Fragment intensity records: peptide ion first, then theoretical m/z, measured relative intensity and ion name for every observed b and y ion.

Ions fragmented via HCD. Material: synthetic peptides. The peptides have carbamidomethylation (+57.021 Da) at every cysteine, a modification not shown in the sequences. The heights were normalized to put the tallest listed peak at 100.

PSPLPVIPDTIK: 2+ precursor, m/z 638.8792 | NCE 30
147.113 5 y1
185.092 16 b2
260.197 2 y2
282.145 5 b3
361.245 2 y3
395.229 16 b4
441.768 57 y8++
498.310 4 y9++
546.837 11 y10++
573.324 25 y5
590.353 6 y11++
591.350 1 b6
686.408 8 y6
704.434 2 b7
785.477 4 y7
882.529 100 y8
995.614 6 y9
1092.666 16 y10
1179.698 3 y11

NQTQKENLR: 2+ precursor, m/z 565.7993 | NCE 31
175.119 18 y1
243.109 60 b2
288.203 7 y2
344.156 10 b3
394.225 2 y6++
402.246 18 y3
444.749 37 y7++
472.215 3 b4
508.778 26 y8++
531.289 40 y4
659.383 42 y5
787.442 41 y6
888.490 100 y7
956.480 2 b8

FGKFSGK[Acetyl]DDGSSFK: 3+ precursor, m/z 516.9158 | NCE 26
147.113 5 y1
205.097 6 b2
294.181 5 y2
333.192 6 b3
378.164 3 y7++
381.213 5 y3
397.713 12 b7++
455.227 18 b8++
463.217 9 y8++
468.245 5 y4
480.261 7 b4
491.727 2 y9++
512.740 8 b9++
525.267 29 y5
535.243 3 y10++
567.293 7 b5
608.778 4 y11++
624.314 9 b6
640.294 33 y6
672.825 18 y12++
701.336 100 y13++
755.321 70 y7
794.420 6 b7
925.426 3 y8
982.448 3 y9
1069.480 4 y10
1216.548 4 y11

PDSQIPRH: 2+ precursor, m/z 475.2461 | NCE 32
156.077 100 y1
213.087 33 b2
300.119 9 b3
409.231 54 y3
428.178 21 b4
522.315 21 y4
650.373 12 y5
737.405 54 y6
794.416 7 b7
852.432 67 y7

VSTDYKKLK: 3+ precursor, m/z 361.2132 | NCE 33
147.113 100 y1
187.108 20 b2
260.197 60 y2
340.229 56 y5++
388.292 89 y3
397.742 29 y6++
448.266 46 y7++
491.782 41 y8++
516.387 64 y4
679.450 63 y5
794.477 83 y6
895.525 10 y7

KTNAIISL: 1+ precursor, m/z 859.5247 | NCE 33
230.150 5 b2
344.193 8 b3
415.230 31 b4
528.314 100 b5
641.398 66 b6
728.430 15 b7